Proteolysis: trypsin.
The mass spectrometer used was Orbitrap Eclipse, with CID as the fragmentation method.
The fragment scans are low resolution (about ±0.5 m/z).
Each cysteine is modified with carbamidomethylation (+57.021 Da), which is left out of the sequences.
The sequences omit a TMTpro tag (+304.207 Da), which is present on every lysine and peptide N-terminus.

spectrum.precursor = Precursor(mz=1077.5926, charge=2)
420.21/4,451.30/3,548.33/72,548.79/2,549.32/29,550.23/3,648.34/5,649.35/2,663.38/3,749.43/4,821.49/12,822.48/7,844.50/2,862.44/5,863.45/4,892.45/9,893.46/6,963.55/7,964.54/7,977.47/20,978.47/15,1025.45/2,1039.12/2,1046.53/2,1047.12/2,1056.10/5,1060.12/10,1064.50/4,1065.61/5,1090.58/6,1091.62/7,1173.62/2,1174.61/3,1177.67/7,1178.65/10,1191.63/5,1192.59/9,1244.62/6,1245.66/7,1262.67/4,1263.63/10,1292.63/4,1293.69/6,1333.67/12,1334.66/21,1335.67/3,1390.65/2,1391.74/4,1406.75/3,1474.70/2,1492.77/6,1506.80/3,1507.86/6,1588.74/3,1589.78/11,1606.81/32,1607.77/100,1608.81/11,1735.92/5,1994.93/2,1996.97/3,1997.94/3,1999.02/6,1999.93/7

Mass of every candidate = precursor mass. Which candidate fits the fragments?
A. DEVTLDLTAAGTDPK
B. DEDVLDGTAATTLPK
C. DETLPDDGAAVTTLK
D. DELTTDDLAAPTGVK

Option A: DEVTLDLTAAGTDPK.

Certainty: 0.99
Marked peaks: 420.21 is b1, 451.30 is y1, 548.33 is y2, 549.32 is b2, 550.23 is b2 M+1, 648.34 is b3, 649.35 is b3 M+1, 663.38 is y3, 749.43 is b4, 821.49 is y5, 822.48 is y5 M+1, 844.50 is b5-H2O, 862.44 is b5, 892.45 is y6, 893.46 is y6 M+1, 963.55 is y7, 977.47 is b6, 978.47 is b6 M+1, 1046.53 is y8-H2O, 1064.50 is y8, 1090.58 is b7, 1173.62 is b8-H2O, 1174.61 is b8-NH3, 1177.67 is y9, 1191.63 is b8, 1244.62 is b9-H2O, 1245.66 is b9-NH3, 1262.67 is b9, 1292.63 is y10, 1333.67 is b10, 1390.65 is b11, 1506.80 is y12, 1589.78 is b13-NH3, 1606.81 is b13